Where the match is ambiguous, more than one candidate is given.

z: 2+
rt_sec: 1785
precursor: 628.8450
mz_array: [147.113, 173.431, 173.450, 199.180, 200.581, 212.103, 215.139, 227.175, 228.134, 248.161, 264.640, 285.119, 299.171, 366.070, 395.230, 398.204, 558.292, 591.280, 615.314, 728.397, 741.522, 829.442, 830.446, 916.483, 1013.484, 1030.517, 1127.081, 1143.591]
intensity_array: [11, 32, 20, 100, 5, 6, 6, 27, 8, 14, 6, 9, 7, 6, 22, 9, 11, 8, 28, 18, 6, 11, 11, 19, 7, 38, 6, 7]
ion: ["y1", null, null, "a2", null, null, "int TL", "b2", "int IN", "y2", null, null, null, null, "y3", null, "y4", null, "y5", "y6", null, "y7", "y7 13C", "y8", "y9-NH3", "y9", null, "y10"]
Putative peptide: IINSTLGYFTK
Confidence: 90%
Calculated monoisotopic mass: 1255.6812 Da
Precursor mass error: -4.6 ppm
Matched intensity: 74%
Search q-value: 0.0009
Precursor neutral mass: 1255.675 Da
Order taken from the database: none

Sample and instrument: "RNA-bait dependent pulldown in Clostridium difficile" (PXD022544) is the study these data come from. Derived from Clostridioides difficile 630. Recorded for this sample: strain: 630; material: cell lysate; extract: RNA-bait pull-down eluate (streptavidin beads). Proteins were proteolysed with trypsin. Acquisition: HCD on Orbitrap Fusion.